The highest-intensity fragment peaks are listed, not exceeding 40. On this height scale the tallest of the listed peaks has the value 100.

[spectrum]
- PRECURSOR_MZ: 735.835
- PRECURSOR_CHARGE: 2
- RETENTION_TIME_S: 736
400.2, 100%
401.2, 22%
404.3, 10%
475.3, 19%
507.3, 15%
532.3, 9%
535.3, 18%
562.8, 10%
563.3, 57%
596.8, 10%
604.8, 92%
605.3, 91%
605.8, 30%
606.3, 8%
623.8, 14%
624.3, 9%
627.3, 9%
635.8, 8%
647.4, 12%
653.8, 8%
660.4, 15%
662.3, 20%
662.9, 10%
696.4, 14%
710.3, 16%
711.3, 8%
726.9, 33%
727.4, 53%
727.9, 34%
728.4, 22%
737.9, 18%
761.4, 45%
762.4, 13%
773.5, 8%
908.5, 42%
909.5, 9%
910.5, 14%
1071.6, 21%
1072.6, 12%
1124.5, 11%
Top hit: FDHYFNGDQISK 0.99
Modifications: none; Formula: C67H91N17O21; Calculated mass: 1469.6575 Da; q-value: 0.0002; Protein match: Vacuolar transporter chaperone complex subunit 4 (VTC4, P47075); Protein's organism: Saccharomyces cerevisiae; Precursor neutral mass: 1469.655 Da; Residues the ladder does not order: G7-D8, I10-K12
Annotated peaks: b(3) at 400.2; b(3) 13C at 401.2; y(4) at 475.3; a(4) at 535.3; b(9)++ at 562.8; b(4) at 563.3; y(10)++ at 604.8; y(6) at 647.4; y(11)++ at 662.3; b(5) at 710.3; b(5) 13C at 711.3; precursor-H2O++ at 726.9; y(7) at 761.4; y(7) 13C at 762.4; y(8) at 908.5; y(8) 13C at 909.5; y(9) at 1071.6; y(9) 13C at 1072.6; b(9) at 1124.5

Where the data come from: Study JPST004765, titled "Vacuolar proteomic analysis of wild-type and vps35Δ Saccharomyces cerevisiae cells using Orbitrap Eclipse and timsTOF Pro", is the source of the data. The sample was prepared from Saccharomyces cerevisiae. The sample: strain: BY4741; material: isolated vacuoles; genotype: wild type; time: stationary phase. Digested with trypsin. Fragment masses are of low resolution, good to about 0.5 m/z.